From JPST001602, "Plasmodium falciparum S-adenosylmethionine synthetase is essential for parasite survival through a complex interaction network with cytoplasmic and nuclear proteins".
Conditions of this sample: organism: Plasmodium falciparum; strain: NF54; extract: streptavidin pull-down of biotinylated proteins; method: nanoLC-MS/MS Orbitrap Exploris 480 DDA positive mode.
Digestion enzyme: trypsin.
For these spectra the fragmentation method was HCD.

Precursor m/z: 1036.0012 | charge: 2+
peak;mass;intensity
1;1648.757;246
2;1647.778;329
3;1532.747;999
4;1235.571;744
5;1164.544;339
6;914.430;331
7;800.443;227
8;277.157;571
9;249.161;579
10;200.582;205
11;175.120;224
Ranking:
  IYFDPTVASYAYYNLDR (highly likely, 90%)
Monoisotopic mass: 2069.9735 Da
Explained intensity: 86%
Bond coverage: 7 of 16
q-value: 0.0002
Precursor neutral mass: 2069.988 Da
Peptide ends: one end was not made by the enzyme
Stretches of unproven order: I1-Y2, P5-V7, S9-Y10, A11-D16
Labelled peaks: 175.12 -> y1; 249.16 -> a2; 277.16 -> b2; 914.43 -> y7; 1164.54 -> y9; 1235.57 -> y10; 1532.75 -> y13; 1647.78 -> y14